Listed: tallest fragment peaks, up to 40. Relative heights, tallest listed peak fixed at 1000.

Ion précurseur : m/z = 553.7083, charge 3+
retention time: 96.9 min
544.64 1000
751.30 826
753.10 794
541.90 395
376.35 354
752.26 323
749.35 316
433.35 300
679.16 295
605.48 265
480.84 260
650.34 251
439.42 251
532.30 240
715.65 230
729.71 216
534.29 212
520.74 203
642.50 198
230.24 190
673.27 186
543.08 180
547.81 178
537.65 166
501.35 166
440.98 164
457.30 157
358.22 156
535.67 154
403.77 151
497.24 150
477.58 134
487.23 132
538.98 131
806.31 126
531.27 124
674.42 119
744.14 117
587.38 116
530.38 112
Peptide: [+229.1629]-SAVLVNLK[+229.1629]K[+229.1629]
Match confidence: fairly high
Other contenders: -
Modifications: a TMT 6/10/11-plex tag on the N-terminus, a TMT 6/10/11-plex tag on K8 and a TMT 6/10/11-plex tag on K9; Species: Homo sapiens
Explained peaks: 376.35 [y1]; 480.84 [y4 2+]; 487.23 [b3]; 530.38 [y5 2+]; 547.81 [precursor-H2O 3+]; 587.38 [y6 2+]; 642.50 [b8 2+]

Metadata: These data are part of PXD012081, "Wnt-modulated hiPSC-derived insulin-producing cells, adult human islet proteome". Sample organism: Homo sapiens. Experimental condition: run type: fraction series; material: hiPSC-derived pancreatic endocrine cells and adult pancreatic islets (mixed in TMT pool); extract: basic pH reversed-phase peptide fraction. Digestion protease: trypsin. Tandem mass spectra were obtained on Orbitrap Fusion by means of CID fragmentation. MS2 resolution: low (0.5 m/z tolerance).